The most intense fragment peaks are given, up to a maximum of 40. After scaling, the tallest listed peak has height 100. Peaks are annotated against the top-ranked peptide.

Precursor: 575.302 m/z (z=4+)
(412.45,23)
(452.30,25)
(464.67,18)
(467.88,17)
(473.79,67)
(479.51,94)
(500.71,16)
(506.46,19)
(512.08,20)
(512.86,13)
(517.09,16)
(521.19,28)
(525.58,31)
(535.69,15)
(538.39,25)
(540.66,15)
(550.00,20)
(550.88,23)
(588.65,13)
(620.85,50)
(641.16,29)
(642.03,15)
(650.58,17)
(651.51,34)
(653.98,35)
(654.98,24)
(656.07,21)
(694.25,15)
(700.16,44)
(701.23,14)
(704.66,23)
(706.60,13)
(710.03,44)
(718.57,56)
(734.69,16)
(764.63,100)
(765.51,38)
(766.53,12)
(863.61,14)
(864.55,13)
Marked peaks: b13+++ (479.51), y4 (538.39), y5 (651.51), y18+++ (700.16), b13++ (718.57), y6 (764.63), y6 isotope (765.51), y7 (863.61)
Matches:
  SNHVSRTEVSSNHVLIYLDK, almost certain, 99%
PTMs: none | Formula: C99H160N30O33 | Theoretical neutral mass: 2297.1764 Da | Taxon: Homo sapiens | Neutral mass: 2297.179 Da | Order taken from the database: S1-N2, H3-H13, Y17-K20

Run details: Taxon: Homo sapiens. Digestion protease: trypsin. Spectra were acquired by CID fragmentation; the instrument was LTQ Orbitrap Velos. The fragment scans are low resolution (about ±0.5 m/z).